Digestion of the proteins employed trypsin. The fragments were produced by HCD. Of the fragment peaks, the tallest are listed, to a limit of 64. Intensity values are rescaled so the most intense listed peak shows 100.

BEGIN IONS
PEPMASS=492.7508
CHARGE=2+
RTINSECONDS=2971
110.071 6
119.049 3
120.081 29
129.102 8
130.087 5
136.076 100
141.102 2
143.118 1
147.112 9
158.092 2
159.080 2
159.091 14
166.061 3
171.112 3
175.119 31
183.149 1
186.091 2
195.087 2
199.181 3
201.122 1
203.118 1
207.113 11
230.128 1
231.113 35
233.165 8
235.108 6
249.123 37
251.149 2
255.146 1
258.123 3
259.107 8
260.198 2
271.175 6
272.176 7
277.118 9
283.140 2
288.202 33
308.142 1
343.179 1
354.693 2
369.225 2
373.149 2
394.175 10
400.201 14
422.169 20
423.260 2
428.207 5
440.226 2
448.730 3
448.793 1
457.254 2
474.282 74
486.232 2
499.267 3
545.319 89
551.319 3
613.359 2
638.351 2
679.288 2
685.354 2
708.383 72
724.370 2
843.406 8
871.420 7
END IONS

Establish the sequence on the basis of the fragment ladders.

The neutral mass of the precursor (m/z 492.7508, 2+) is 983.487 Da.

Reading the y ions from the C-terminus, with water plus a proton (19.018) as the start:
y1 175.119: +156.101 = R
y2 288.202: +113.083 = L/I
y3 474.282: +186.080 = W
y4 545.319: +71.037 = A
y5 708.383: +163.064 = Y
How far from the last y ion to MH+? 276.11 = a mass that would fit E + F

Partial sequence: [276.11]YAWLR. Each L may be isoleucine.

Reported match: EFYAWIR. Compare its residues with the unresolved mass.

276.11 Da is EF, whose residues add up to 276.111.
Peptide mass: 983.487 Da (calculated).

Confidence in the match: very high
Peak annotations: 175.12 is y1; 288.20 is y2; 474.28 is y3; 545.32 is y4; 708.38 is y5; 354.69 is y5++; 277.12 is b2; 158.09 is y1-NH3; 271.18 is y2-NH3; 457.25 is y3-NH3; 259.11 is b2-H2O; 422.17 is b3-H2O; 679.29 is b5-H2O; 249.12 is a2; 207.11 is int(YA-CO); 230.13 is int(AW-CO); 235.11 is int(YA); 258.12 is int(AW); 120.08 is F immonium; 136.08 is Y immonium; 159.09 is W immonium